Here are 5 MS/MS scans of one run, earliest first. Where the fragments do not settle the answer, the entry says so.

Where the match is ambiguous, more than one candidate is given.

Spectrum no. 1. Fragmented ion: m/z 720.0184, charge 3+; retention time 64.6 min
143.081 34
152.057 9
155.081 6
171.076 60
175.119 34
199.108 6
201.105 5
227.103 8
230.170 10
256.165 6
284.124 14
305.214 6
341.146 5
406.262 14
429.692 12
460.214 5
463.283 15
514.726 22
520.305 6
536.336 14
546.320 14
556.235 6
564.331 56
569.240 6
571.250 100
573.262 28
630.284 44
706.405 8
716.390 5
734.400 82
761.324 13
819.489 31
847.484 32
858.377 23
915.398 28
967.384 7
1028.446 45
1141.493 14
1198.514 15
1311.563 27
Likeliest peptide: (tmtpro)-TGTP(ox)GLP(ox)GP(ox)P(ox)GPMGP(ox)P(ox)GDR
P(correct): 75%
Other possibilities: nothing close
What each peak is: 175.119 = y1, 460.214 = y4, 573.262 = y5, 630.284 = y6, 761.324 = y7, 858.377 = y8, 429.692 = y8²⁺, 915.398 = y9, 1028.446 = y10, 514.726 = y10²⁺, 1141.493 = y11, 571.250 = y11²⁺, 1198.514 = y12, 1311.563 = y13, 406.262 = b1, 463.283 = b2, 564.331 = b3, 734.400 = b5, 847.484 = b6, 556.235 = y5-NH3, 546.320 = b3-H2O, 716.390 = b5-H2O, 536.336 = a3, 706.405 = a5, 819.489 = a6, 143.081 = int(P(ox)G-CO), 155.081 = int(GP), 171.076 = int(P(ox)G), 199.108 = int(P(ox)P(ox)-CO), 227.103 = int(P(ox)P(ox)), 284.124 = int(P(ox)GP(ox)), 341.146 = int(GP(ox)P(ox)G), 569.240 = int(P(ox)P(ox)GPMG), 305.214 = tag ion

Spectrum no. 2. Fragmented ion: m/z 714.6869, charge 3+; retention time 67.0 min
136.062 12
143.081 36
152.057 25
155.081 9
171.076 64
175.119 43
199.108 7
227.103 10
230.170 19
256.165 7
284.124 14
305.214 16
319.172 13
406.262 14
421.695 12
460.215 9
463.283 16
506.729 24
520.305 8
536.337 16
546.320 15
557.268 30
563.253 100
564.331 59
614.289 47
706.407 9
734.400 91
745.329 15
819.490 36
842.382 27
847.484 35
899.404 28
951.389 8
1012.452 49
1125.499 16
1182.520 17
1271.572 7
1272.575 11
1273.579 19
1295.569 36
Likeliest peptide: (tmtpro)-TGTP(ox)GLP(ox)GP(ox)P(ox)GPMGPP(ox)GDR
P(correct): 75%
Other possibilities: nothing close
What each peak is: 175.119 = y1, 460.215 = y4, 557.268 = y5, 614.289 = y6, 745.329 = y7, 842.382 = y8, 421.695 = y8²⁺, 899.404 = y9, 1012.452 = y10, 506.729 = y10²⁺, 1125.499 = y11, 563.253 = y11²⁺, 1182.520 = y12, 1295.569 = y13, 406.262 = b1, 463.283 = b2, 564.331 = b3, 734.400 = b5, 847.484 = b6, 546.320 = b3-H2O, 536.337 = a3, 706.407 = a5, 819.490 = a6, 143.081 = int(P(ox)G-CO), 155.081 = int(GP), 171.076 = int(P(ox)G), 199.108 = int(P(ox)P(ox)-CO), 227.103 = int(P(ox)P(ox)), 284.124 = int(P(ox)GP(ox)), 305.214 = tag ion

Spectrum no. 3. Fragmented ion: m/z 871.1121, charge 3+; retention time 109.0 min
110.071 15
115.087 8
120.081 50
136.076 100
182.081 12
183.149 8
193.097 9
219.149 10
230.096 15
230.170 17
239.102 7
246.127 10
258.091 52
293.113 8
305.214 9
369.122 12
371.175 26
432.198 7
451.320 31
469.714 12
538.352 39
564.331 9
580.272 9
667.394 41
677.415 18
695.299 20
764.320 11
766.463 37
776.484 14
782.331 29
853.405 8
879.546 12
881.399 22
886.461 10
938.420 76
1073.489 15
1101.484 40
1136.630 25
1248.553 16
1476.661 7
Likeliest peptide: (tmtpro)-TTGIVLDSGDGVTHNVPIYEGY
P(correct): 85%
Other possibilities: nothing close
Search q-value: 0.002
What each peak is: 182.081 = y1, 239.102 = y2, 564.331 = b3, 677.415 = b4, 776.484 = b5, 886.461 = b15²⁺, 110.071 = imm. H, 136.076 = imm. Y, 305.214 = tag ion

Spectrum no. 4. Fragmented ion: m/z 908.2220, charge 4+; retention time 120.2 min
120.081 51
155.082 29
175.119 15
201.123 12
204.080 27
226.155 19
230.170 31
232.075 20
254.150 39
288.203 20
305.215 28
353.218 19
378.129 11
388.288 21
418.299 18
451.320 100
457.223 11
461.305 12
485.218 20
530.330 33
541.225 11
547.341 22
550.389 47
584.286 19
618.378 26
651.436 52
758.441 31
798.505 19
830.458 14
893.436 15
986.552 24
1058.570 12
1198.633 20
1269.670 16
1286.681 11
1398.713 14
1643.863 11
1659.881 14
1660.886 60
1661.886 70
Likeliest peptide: C(cam)APGVVGPAEADIDFDIIK(tmtpro)NDNDTFTVK(tmtpro)
P(correct): 90%
Other possibilities: nothing close
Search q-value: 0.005
Protein: Filamin-C (FLNC, Q14315)
Protein's organism: Homo sapiens
What each peak is: 451.320 = y1, 550.389 = y2, 651.436 = y3, 798.505 = y4, 232.075 = b2, 485.218 = b5, 584.286 = b6, 204.080 = a2, 457.223 = a5, 254.150 = int(PGV), 353.218 = int(PGVV), 378.129 = int(DFD), 120.081 = imm. F, 305.215 = tag ion

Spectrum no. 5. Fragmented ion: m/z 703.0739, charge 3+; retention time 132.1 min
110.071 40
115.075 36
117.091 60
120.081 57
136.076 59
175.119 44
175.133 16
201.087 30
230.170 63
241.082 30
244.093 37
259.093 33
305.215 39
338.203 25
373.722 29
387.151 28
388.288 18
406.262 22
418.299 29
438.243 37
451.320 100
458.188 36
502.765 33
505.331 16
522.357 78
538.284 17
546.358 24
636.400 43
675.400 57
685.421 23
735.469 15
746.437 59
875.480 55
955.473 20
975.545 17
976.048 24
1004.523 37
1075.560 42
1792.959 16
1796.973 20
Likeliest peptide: (tmtpro)-TVTAM(diox)DVVYALK(tmtpro)R
P(correct): 40%
Other possibilities: nothing close
What each peak is: 175.119 = y1, 406.262 = b1, 505.331 = b2, 955.473 = b6, 136.076 = imm. Y, 305.215 = tag ion

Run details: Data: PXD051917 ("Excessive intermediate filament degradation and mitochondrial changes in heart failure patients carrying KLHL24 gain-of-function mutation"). The sample derives from Homo sapiens. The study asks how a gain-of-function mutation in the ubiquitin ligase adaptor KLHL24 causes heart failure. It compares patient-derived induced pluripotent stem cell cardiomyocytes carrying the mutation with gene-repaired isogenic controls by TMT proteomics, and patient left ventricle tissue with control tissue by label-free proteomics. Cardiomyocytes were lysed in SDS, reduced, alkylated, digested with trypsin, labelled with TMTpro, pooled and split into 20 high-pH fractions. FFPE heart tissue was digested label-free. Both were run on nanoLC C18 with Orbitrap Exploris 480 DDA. Cleaved with trypsin. Fragmentation: HCD; instrument: Orbitrap Exploris 480.